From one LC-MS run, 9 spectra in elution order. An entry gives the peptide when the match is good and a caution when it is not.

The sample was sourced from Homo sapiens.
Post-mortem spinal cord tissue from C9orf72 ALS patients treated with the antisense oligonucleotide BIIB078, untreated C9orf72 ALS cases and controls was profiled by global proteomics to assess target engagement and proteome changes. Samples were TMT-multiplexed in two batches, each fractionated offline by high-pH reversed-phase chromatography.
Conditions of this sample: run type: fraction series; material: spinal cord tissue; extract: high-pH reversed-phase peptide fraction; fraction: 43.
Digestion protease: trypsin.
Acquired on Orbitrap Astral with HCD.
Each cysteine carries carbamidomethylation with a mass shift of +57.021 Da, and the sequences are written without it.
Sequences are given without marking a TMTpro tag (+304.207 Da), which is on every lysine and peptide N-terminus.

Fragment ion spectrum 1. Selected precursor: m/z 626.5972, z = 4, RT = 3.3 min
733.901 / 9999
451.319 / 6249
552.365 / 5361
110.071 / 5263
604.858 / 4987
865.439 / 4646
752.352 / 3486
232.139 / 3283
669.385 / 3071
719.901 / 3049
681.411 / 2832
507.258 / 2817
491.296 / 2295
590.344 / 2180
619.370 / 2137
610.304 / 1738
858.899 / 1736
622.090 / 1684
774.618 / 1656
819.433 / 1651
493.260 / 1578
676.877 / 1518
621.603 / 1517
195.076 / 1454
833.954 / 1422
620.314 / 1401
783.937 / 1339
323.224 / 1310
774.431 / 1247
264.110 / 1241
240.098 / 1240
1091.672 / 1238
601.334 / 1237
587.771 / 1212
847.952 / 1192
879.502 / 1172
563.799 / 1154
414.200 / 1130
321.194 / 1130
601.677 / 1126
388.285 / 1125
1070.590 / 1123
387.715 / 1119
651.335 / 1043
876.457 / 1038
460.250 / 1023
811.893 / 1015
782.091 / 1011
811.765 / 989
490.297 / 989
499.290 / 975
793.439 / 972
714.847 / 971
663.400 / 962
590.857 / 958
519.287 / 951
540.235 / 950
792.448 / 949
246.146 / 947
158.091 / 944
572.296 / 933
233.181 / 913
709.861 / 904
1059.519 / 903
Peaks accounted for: 451.319 -> y1 +K | 552.365 -> y2 +T | 681.411 -> y3 +E | 519.287 -> y6++ +VEQ | 590.344 -> b3 +GEV | 604.858 -> b6++ +EGK | 669.385 -> b7++ +E | 733.901 -> b8++ +E | 847.952 -> b10++ +VE | 663.400 -> y3-H2O | 792.448 -> y4-NH3 | 774.431 -> b9-H2O++ | 622.090 -> parent-H2O++++ | 619.370 -> internal-EGK
Assignment: GEVEGKEEVEQETK (confident)

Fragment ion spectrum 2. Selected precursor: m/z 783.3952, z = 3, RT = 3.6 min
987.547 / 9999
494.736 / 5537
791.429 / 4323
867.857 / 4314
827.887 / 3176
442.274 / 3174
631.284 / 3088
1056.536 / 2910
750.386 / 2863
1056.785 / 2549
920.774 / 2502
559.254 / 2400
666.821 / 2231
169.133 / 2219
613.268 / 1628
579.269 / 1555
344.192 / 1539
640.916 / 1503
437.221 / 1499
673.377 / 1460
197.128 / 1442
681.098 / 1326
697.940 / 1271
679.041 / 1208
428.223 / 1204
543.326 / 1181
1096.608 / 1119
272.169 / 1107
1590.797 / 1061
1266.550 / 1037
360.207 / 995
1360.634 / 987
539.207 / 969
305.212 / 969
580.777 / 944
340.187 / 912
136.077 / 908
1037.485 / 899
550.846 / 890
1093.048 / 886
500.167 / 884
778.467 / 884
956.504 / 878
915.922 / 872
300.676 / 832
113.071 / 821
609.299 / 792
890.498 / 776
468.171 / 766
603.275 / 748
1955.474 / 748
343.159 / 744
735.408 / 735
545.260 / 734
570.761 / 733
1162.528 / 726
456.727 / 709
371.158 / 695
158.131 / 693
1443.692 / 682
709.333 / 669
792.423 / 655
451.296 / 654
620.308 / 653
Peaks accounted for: 579.269 -> y5 | 791.429 -> y7 +LV | 890.498 -> y8 +V | 987.547 -> y9 +P | 442.274 -> b1 +H | 543.326 -> b2 +T | 272.169 -> b2++ | 300.676 -> b3++ +G | 344.192 -> b4++ +S | 437.221 -> b6++ +GE | 494.736 -> b7++ +D | 559.254 -> b8++ +E | 631.284 -> b10++ +SG | 1360.634 -> b11 +V | 428.223 -> b6-H2O++ | 305.212 -> cleaved tag
Assignment: HTGSGEDESGVPVLVTSESR with an M+1 precursor (confident)

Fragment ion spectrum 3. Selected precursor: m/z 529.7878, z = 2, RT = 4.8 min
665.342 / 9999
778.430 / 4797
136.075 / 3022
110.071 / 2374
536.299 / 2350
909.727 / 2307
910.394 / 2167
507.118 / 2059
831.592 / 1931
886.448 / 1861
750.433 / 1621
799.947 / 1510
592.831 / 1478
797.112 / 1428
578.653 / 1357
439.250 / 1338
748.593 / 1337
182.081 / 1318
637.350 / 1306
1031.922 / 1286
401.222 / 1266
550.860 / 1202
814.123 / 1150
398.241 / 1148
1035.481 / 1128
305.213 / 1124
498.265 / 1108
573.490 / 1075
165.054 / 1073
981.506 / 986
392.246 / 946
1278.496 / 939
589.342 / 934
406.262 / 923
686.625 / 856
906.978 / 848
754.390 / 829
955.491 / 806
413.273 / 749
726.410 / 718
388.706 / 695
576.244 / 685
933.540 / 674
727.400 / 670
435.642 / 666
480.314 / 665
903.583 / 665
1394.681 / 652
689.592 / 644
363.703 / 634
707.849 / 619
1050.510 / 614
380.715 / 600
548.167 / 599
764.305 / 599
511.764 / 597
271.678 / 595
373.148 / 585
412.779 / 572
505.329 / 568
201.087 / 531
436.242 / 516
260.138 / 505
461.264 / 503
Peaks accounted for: 182.081 -> y1 +Y | 392.246 -> b1 +S | 536.299 -> b3 +SG | 665.342 -> b4 +E | 778.430 -> b5 +I | 461.264 -> b2-H2O | 637.350 -> a4 | 750.433 -> a5 | 136.075 -> imm. Y | 305.213 -> cleaved tag
Assignment: SSGEIVY (fairly confident)

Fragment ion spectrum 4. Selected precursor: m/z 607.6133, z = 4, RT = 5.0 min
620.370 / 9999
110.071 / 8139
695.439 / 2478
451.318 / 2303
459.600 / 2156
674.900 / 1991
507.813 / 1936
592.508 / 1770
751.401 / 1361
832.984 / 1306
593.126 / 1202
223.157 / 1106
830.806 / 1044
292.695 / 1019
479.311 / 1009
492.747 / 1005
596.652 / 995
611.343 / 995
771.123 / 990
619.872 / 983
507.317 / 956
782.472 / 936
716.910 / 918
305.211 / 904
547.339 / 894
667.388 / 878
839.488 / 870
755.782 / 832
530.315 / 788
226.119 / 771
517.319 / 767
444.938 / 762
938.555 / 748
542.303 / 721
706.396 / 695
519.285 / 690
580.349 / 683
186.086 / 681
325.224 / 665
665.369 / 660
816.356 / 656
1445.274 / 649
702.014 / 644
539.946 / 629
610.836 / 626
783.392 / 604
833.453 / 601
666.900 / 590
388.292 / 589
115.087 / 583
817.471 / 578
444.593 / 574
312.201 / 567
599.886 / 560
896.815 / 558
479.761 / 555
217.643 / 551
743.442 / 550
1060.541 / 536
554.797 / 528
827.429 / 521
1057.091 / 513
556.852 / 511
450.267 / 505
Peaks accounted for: 451.318 -> y1 +K | 695.439 -> y3 +PF | 782.472 -> y4 +S | 839.488 -> y5 +G | 938.555 -> y6 +V | 507.813 -> b4++ | 620.370 -> b6++ +PQ | 459.600 -> b7+++ +H | 530.315 -> b9+++ +IV | 517.319 -> y7-H2O++ | 547.339 -> b5-H2O++ | 226.119 -> internal-PQ | 110.071 -> imm. H | 305.211 -> cleaved tag
Assignment: KYGGPQHIVGSPFK (confident)

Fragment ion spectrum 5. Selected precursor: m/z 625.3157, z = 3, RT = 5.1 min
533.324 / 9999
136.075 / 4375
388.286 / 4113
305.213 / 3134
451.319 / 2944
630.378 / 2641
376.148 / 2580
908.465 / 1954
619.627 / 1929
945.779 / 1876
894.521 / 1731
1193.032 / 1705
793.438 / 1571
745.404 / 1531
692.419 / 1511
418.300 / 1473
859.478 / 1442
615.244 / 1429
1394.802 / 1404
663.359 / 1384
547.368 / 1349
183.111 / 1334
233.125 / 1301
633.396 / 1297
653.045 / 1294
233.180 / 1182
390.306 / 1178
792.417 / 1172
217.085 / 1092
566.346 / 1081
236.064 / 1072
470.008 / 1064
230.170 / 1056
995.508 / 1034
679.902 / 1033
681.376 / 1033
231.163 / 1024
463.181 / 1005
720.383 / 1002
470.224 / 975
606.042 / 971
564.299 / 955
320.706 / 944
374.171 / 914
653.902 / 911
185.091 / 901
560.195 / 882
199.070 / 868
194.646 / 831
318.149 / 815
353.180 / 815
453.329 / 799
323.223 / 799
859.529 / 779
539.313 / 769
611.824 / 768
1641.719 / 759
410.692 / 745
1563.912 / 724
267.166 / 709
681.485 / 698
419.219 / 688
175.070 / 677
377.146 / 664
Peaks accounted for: nothing assigned
Assignment: unassigned

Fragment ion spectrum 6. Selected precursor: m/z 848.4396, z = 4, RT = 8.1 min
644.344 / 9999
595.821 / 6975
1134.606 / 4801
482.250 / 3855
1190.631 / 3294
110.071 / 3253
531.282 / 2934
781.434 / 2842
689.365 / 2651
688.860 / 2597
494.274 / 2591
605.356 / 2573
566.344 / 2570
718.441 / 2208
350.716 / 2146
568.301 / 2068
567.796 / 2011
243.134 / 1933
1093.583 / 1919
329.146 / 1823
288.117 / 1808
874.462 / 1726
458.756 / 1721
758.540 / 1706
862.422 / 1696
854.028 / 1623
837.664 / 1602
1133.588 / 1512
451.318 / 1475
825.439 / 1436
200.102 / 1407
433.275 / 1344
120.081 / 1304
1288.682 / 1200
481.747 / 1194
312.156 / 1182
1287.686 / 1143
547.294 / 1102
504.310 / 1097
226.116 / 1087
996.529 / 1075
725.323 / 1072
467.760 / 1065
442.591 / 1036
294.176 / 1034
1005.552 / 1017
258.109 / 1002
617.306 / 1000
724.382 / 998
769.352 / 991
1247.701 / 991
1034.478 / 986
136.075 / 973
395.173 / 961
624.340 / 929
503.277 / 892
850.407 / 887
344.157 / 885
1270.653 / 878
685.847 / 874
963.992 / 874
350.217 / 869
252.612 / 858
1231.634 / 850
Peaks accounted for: 451.318 -> y1 +K | 566.344 -> y2 +D | 781.434 -> y4 +SQ | 996.529 -> y6 +SQ | 1093.583 -> y7 +P | 547.294 -> y7++ | 1190.631 -> y8 +P | 595.821 -> y8++ | 1287.686 -> y9 +P | 644.344 -> y9++ | 433.275 -> b1 +Q | 504.310 -> b2 +A | 605.356 -> b3 +T | 718.441 -> b4 +L | 1005.552 -> b7 +ESA | 1134.606 -> b8 +E | 1270.653 -> y9-NH3 | 200.102 -> internal-AQ | 243.134 -> internal-LE | 258.109 -> internal-QE | 288.117 -> internal-ESA | 329.146 -> internal-AQE | 344.157 -> internal-QSQ | 1288.682 -> y9 isotope
Assignment: QATLESAELEAAQEAGAQPPPSQSQDK with an M+1 precursor (confident)

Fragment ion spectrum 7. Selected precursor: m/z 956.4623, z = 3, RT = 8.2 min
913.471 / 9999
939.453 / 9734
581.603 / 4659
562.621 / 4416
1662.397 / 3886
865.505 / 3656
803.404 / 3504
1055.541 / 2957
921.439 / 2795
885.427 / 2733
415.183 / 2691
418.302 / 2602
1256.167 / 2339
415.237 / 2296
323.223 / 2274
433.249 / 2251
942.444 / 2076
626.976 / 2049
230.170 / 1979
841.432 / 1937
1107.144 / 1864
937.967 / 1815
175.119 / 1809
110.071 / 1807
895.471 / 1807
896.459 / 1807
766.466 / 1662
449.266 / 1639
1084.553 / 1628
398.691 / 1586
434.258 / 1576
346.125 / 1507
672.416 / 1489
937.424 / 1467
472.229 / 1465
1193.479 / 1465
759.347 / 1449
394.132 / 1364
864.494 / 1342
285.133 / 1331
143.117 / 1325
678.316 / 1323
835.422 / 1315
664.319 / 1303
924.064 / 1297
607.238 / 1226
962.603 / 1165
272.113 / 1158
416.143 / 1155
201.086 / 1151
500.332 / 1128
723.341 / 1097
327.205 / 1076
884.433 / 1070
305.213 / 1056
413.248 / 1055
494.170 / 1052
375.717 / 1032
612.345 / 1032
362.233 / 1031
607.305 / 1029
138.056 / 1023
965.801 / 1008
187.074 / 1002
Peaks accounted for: 865.505 -> y5 | 433.249 -> y5++ | 449.266 -> b2 +SG | 885.427 -> b6 | 942.444 -> b7 +G | 1055.541 -> b8 +L | 375.717 -> y4-H2O++ | 305.213 -> cleaved tag
Assignment: SGYSDAGLGLGDETDEMPSTEK (tentative)

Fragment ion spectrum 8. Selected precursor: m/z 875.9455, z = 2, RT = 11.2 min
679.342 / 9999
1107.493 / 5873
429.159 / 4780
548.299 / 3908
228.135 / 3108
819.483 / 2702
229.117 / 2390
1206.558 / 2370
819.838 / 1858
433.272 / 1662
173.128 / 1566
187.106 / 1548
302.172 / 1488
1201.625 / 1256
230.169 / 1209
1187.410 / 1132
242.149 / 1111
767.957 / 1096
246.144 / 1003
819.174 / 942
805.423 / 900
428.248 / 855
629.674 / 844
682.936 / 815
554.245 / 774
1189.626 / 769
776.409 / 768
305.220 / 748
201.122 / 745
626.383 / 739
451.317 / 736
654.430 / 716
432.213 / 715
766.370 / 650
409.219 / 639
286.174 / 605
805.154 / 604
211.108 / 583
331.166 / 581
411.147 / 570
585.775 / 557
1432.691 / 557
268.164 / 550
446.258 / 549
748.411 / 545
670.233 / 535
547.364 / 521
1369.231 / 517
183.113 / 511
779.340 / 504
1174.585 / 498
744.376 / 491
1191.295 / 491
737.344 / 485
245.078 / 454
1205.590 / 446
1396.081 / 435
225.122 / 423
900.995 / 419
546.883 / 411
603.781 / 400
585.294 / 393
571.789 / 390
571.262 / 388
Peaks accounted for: 246.144 -> y2 +QV | 446.258 -> y4 +SL | 433.272 -> b1 +Q | 548.299 -> b2 +D | 679.342 -> b3 +M | 1107.493 -> b7 | 1206.558 -> b8 +V | 228.135 -> y2-H2O | 229.117 -> y2-NH3 | 428.248 -> y4-H2O | 626.383 -> y6-H2O | 268.164 -> internal-VVS-H2O | 286.174 -> internal-VVS | 429.159 -> internal-PSED
Assignment: QDMPSEDVVSLQV (confident)

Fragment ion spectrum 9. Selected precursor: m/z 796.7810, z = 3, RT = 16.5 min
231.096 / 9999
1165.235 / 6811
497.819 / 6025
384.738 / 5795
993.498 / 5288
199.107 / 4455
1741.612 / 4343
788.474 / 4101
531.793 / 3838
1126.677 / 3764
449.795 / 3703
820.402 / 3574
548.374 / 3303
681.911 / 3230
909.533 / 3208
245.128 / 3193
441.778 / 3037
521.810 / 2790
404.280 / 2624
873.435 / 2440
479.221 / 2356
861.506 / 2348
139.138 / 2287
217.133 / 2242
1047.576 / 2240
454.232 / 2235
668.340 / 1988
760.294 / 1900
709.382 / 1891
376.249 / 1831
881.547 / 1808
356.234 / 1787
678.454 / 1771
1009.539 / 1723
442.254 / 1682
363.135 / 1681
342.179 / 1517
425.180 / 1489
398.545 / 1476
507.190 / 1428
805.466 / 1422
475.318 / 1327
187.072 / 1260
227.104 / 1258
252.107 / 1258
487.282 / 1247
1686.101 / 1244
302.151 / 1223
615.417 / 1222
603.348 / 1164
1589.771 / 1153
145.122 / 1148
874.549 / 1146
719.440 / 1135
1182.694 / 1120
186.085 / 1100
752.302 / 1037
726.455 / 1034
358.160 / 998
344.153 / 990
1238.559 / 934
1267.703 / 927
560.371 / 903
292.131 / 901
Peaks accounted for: 231.096 -> y2 +PD | 376.249 -> b1 +A | 475.318 -> b2 +V | 384.738 -> b5++ +VHG | 881.547 -> b6 +I | 497.819 -> b7++ +L | 1182.694 -> b9 +MG | 861.506 -> b14++ | 302.151 -> internal-LMG | 342.179 -> internal-PFP
Assignment: AVVHGILMGVPVPFPIPEPD (leaning)